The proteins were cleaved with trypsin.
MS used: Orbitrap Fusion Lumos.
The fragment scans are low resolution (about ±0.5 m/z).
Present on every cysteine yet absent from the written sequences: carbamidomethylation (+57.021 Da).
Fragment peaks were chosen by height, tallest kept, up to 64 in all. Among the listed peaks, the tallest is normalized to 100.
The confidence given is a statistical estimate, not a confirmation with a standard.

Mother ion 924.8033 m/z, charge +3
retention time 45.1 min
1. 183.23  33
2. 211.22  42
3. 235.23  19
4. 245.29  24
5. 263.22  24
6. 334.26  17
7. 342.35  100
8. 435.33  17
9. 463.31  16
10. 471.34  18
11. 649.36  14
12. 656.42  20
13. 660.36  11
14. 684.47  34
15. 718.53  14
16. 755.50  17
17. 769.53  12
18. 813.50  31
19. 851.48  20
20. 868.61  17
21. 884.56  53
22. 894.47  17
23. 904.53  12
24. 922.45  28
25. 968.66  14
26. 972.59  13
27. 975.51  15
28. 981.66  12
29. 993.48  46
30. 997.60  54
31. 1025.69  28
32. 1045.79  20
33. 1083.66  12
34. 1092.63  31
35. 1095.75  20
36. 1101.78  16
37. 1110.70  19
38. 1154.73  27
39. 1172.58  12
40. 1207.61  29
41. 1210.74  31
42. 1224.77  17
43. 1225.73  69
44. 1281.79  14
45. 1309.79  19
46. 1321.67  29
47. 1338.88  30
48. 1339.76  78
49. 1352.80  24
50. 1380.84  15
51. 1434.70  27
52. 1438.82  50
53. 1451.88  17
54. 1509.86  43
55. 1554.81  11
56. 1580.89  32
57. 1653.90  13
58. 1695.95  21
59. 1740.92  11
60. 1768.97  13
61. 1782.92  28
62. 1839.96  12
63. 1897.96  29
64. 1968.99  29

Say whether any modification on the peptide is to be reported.
None.

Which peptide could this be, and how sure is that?
VYAEADSDAAVDNLLAEGREIVEPLI (secure)

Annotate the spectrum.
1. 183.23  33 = none
2. 211.22  42 = none
3. 235.23  19 = a2
4. 245.29  24 = y2
5. 263.22  24 = b2
6. 334.26  17 = b3
7. 342.35  100 = y3
8. 435.33  17 = a4
9. 463.31  16 = b4
10. 471.34  18 = y4
11. 649.36  14 = b6
12. 656.42  20 = none
13. 660.36  11 = none
14. 684.47  34 = none
15. 718.53  14 = none
16. 755.50  17 = none
17. 769.53  12 = none
18. 813.50  31 = none
19. 851.48  20 = b8
20. 868.61  17 = none
21. 884.56  53 = none
22. 894.47  17 = none
23. 904.53  12 = b9-H2O
24. 922.45  28 = b9
25. 968.66  14 = y8
26. 972.59  13 = none
27. 975.51  15 = b10-H2O
28. 981.66  12 = none
29. 993.48  46 = b10
30. 997.60  54 = none
31. 1025.69  28 = y9
32. 1045.79  20 = b20^2+
33. 1083.66  12 = none
34. 1092.63  31 = b11
35. 1095.75  20 = none
36. 1101.78  16 = none
37. 1110.70  19 = none
38. 1154.73  27 = y10
39. 1172.58  12 = none
40. 1207.61  29 = b12
41. 1210.74  31 = none
42. 1224.77  17 = none
43. 1225.73  69 = y11
44. 1281.79  14 = none
45. 1309.79  19 = none
46. 1321.67  29 = b13
47. 1338.88  30 = y12
48. 1339.76  78 = none
49. 1352.80  24 = none
50. 1380.84  15 = none
51. 1434.70  27 = b14
52. 1438.82  50 = none
53. 1451.88  17 = y13
54. 1509.86  43 = none
55. 1554.81  11 = none
56. 1580.89  32 = none
57. 1653.90  13 = none
58. 1695.95  21 = none
59. 1740.92  11 = none
60. 1768.97  13 = none
61. 1782.92  28 = none
62. 1839.96  12 = none
63. 1897.96  29 = none
64. 1968.99  29 = none

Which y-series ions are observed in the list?
y2, y3, y4, y8, y9, y10, y11, y12 and y13.

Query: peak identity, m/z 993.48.
The peak at m/z 993.48 belongs to b10, i.e. the first 10 residues (VYAEADSDAA), charge 1+.